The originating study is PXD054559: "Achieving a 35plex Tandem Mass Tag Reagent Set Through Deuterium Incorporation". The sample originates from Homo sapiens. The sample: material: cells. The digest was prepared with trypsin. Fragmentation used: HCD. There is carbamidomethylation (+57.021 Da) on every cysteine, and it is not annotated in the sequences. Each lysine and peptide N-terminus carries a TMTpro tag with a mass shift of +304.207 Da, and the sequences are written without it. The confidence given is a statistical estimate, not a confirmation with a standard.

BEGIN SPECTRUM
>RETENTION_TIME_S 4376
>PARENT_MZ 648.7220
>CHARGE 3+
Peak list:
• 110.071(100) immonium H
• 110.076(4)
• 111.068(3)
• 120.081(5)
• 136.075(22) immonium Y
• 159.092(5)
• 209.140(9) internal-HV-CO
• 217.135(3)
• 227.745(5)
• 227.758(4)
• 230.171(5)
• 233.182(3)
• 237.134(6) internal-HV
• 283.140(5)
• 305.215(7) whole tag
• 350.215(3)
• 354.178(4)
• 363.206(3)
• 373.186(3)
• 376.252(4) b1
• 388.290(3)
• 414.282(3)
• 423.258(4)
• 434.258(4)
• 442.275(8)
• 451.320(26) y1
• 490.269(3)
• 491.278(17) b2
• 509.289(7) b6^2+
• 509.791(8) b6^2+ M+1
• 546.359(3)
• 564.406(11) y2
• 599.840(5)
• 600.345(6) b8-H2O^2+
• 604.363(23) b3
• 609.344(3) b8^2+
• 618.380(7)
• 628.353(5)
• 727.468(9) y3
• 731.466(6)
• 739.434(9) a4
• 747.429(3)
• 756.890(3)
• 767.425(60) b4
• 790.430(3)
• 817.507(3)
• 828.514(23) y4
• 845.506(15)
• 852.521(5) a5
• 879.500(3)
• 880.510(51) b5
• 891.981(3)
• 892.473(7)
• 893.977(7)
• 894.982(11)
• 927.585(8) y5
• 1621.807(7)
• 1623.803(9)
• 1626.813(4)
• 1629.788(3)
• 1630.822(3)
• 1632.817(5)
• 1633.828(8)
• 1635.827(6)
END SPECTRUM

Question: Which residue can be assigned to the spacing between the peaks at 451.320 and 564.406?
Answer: The distance between the peaks is 113.086, which fits the residue mass of leucine or isoleucine (L/I), 113.084.

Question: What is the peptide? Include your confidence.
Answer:
#1 ADLYIHVTYIK - 0.99

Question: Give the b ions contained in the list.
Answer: b1, b2, b3, b4, b5, b6 and b8.

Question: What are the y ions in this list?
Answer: y1, y2, y3, y4 and y5.

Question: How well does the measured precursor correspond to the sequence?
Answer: The m/z calculates to 648.7199, so the error is +3.3 ppm.

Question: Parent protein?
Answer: Golgi-resident adenosine 3',5'-bisphosphate 3'-phosphatase (BPNT2, Q9NX62), residues 287 to 297.